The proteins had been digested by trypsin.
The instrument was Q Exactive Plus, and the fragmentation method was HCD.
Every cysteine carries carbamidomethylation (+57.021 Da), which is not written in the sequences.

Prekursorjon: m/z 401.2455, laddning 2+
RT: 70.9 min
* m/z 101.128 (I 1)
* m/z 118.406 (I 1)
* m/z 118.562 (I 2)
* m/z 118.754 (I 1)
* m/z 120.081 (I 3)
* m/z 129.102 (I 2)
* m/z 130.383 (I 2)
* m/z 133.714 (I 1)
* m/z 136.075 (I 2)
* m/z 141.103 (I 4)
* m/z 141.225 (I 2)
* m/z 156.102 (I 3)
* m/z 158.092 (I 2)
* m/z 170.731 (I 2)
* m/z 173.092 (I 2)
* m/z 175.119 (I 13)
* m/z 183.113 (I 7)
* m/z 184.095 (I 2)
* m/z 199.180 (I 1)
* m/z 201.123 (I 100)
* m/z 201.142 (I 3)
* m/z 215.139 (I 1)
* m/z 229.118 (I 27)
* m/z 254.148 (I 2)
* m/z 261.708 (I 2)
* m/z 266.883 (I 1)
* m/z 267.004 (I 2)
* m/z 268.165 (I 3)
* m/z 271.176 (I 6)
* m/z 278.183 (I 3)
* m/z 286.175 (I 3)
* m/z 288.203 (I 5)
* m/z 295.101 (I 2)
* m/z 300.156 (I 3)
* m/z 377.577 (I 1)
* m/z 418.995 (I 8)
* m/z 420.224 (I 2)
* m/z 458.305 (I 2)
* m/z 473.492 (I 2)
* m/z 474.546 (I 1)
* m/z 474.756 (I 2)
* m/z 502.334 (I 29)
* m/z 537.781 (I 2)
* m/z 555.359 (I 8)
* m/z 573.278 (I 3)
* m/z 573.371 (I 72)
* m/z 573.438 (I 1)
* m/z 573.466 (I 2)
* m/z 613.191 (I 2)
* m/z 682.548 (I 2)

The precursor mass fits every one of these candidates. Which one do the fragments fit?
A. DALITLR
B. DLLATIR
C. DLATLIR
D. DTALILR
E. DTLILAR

C = DLATLIR. Ion types: b and y; matched: 4 for A, 4 for B, 6 for C, 2 for D and 1 for E.

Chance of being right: 85%
Labelled peaks:
158.092,y1-NH3
173.092,internal AT
175.119,y1
201.123,a2
215.139,internal TL
229.118,b2
268.165,internal LAT-H2O
271.176,y2-NH3
278.183,y5-H2O++
286.175,internal LAT
288.203,y2
300.156,b3
502.334,y4
555.359,y5-H2O
573.371,y5